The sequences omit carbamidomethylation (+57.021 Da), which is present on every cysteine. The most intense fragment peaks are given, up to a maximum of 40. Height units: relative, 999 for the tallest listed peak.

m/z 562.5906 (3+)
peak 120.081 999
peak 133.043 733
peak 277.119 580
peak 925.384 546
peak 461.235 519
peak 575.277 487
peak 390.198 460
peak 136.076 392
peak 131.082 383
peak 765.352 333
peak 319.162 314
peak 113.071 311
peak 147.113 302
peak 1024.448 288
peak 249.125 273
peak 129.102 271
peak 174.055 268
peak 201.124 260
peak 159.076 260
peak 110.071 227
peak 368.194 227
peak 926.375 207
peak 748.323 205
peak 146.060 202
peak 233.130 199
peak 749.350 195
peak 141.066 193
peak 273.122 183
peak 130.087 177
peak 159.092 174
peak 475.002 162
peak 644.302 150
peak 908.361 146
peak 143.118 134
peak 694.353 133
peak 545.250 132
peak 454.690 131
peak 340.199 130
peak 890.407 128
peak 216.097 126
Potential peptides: {"GTGGIFEVCW[+3.9949]NAAGDK": "90%"}
Mods: oxidation to kynurenine on W10
Formula: C72H108N20O25S
Calculated mass: 1684.7515 Da
Matched intensity: 72%
Protein match: F-box-like/WD repeat-containing protein TBL1XR1 (Tbl1xr1, Q8BHJ5)
Location: 482-497
Observed mass: 1684.750 Da
Order not shown by the fragments: G1-T2, I5-E7, G14-D15
What each peak is: {"F immonium": 120.08, "y1-H2O": 129.10, "y1-NH3": 130.09, "a2": 131.08, "C(cam) immonium": 133.04, "b2-H2O": 141.07, "y1": 147.11, "b2": 159.08, "W immonium": 159.09, "b3": 216.10, "int. FE-CO": 249.13, "b4": 273.12, "int. FE": 277.12, "y3": 319.16, "b5-H2O": 368.19, "y4": 390.20, "y5": 461.24, "y6": 575.28, "b7-H2O": 644.30, "y7-NH3": 748.32, "y7": 765.35, "y8-NH3": 908.36, "y8": 925.38, "y9": 1024.45}

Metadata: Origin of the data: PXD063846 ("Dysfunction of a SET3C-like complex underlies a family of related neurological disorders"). The sample was obtained from Mus musculus. Experimental condition: strain: Flp-In T-REx 293; material: cells; genotype: TBLR1 knockout; treatment: bait: wild-type TBLR1-mCherry. The proteins underwent trypsin digestion. Peptide fragmentation: HCD.